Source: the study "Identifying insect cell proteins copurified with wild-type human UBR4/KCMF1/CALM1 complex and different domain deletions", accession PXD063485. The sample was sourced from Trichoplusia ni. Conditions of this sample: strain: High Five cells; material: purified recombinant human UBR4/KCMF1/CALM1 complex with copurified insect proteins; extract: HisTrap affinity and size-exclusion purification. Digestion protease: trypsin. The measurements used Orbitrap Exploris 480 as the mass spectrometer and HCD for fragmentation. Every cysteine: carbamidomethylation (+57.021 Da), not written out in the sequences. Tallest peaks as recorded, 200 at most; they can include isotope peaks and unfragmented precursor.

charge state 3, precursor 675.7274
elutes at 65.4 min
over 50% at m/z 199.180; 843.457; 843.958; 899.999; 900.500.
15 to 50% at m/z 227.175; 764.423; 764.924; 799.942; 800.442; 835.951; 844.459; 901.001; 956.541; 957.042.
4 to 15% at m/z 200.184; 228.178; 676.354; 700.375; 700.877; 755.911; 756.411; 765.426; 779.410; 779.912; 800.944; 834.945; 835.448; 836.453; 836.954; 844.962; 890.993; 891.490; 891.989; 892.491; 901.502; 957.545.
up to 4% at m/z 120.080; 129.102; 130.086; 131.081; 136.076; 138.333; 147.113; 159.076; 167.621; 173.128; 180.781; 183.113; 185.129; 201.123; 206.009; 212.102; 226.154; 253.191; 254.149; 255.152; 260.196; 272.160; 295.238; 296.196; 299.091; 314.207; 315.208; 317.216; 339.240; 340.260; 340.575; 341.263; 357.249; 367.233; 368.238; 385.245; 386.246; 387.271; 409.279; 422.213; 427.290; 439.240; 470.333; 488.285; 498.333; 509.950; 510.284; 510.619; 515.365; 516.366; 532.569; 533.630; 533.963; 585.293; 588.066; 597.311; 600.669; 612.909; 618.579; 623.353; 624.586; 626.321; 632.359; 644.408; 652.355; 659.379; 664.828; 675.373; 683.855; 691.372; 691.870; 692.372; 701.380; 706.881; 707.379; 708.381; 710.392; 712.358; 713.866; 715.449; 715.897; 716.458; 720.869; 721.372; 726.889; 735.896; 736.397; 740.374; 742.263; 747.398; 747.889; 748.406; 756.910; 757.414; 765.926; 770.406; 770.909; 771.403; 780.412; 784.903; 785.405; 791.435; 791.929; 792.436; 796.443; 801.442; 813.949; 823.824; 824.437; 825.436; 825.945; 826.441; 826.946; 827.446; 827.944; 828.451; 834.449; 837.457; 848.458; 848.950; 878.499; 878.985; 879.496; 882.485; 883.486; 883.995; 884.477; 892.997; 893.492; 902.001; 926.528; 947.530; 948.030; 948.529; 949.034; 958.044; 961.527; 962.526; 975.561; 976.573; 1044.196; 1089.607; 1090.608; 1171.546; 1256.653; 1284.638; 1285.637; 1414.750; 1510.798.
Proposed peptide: ILLSAPNARNPYAERVIK
Confidence in the match: 99%
Modified residues: none | Molecular formula: C91H153N27O25 | Precursor error: +3.6 ppm | Bond coverage: 14 of 17 | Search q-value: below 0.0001 | Protein: Protein purity of essence (LOC113494523, A0A7E5VK81) | Location: 1388-1405 | Organism: Trichoplusia ni | Precursor neutral mass: 2024.160 Da | Order taken from the database: N7-A8, P11-Y12, R15-V16
Identified fragments:
129.102  y1-H2O+
130.086  y1-NH3+
131.081  int. SA-CO
136.076  immonium Y
147.113  y1+
159.076  int. SA
173.128  int. LS-CO
183.113  int. LS-H2O
199.180  a2+
200.184  a2+ iso1
201.123  int. LS
212.102  int. PN
227.175  b2+
228.178  b2+ iso1
254.149  int. LSA-H2O
255.152  int. LSA-H2O iso1
260.196  y2+
272.160  int. LSA
296.196  int. LLS-H2O
314.207  int. LLS
340.260  b3+
341.263  b3+ iso1
385.245  int. LLSA
386.246  int. LLSA iso1
409.279  b4-H2O+
427.290  b4+
439.240  int. PNAR
470.333  a5+
488.285  y8++
498.333  b5+
515.365  y4+
516.366  y4+ iso1
623.353  y10++
644.408  y5+
707.379  y12-NH3++
715.449  y6+
715.897  y12++
716.458  y6+ iso1
747.398  b14-NH3++
755.911  b14++
756.411  b14++ iso1
756.910  b14++ iso2
757.414  b14++ iso3
764.423  y13++
764.924  y13++ iso1
765.426  y13++ iso2
765.926  y13++ iso3
791.435  y14-NH3++
799.942  y14++
800.442  y14++ iso1
800.944  y14++ iso2
801.442  y14++ iso3
834.449  y15-H2O++
834.945  y15-NH3++
835.448  y15-NH3++ iso1
843.457  y15++
843.958  y15++ iso1
844.459  y15++ iso2
844.962  y15++ iso3
883.486  b16++
883.995  b16++ iso1
890.993  y16-H2O++
891.490  y16-NH3++
891.989  y16-NH3++ iso1
892.491  y16-NH3++ iso2
892.997  y16-NH3++ iso3
899.999  y16++
900.500  y16++ iso1
901.001  y16++ iso2
901.502  y16++ iso3
947.530  y17-H2O++
948.030  y17-NH3++
948.529  y17-NH3++ iso1
949.034  y17-NH3++ iso2
956.541  y17++
957.042  y17++ iso1
957.545  y17++ iso2
958.044  y17++ iso3
975.561  y8+
976.573  y8+ iso1
1089.607  y9+
1090.608  y9+ iso1
1510.798  b14+